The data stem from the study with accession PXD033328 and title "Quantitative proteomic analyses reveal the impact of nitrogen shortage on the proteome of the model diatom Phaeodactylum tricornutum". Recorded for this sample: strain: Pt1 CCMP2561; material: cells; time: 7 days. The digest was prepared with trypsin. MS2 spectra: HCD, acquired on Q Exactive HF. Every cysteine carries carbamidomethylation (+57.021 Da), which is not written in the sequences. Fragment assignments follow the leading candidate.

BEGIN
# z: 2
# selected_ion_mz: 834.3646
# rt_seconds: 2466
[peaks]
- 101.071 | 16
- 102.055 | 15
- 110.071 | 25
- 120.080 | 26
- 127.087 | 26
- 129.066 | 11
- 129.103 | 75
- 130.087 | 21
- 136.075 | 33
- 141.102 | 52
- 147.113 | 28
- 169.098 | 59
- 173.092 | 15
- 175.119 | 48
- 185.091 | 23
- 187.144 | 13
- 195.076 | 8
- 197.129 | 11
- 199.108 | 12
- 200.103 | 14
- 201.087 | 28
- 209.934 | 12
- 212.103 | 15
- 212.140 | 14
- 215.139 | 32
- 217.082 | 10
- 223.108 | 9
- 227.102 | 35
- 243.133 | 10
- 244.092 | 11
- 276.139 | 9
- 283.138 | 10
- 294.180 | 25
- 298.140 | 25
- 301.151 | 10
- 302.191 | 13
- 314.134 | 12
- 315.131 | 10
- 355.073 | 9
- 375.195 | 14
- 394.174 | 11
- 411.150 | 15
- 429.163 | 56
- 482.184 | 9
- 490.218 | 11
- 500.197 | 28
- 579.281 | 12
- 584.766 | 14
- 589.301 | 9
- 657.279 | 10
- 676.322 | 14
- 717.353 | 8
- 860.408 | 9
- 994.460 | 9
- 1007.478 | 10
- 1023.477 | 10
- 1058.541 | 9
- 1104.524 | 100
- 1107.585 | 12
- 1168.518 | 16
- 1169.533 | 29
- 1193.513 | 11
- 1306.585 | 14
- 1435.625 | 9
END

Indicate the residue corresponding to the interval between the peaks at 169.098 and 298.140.
The gap comes to 129.042. The residue that fits is glutamate (E), residue mass 129.043.

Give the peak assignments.
175.119 is y1, 375.195 is y3, 490.218 is y4, 589.301 is y5, 676.322 is y6, 1168.518 is y10, 584.766 is y10^2, 169.098 is b2, 298.140 is b3, 500.197 is b5, 860.408 is y8-CH4SO, 1007.478 is y9-CH4SO, 1104.524 is y10-CH4SO, 1306.585 is y12-CH4SO, 1435.625 is y13-CH4SO, 482.184 is b5-H2O, 141.102 is a2, 314.134 is internal PES, 429.163 is internal PESD, 102.055 is Imm-E, 120.080 is Imm-F

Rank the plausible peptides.
APESDPFTM[+15.9949]SVDAER (99%)

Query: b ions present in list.
b2, b3 and b5.

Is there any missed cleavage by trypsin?
Missed sites: 0.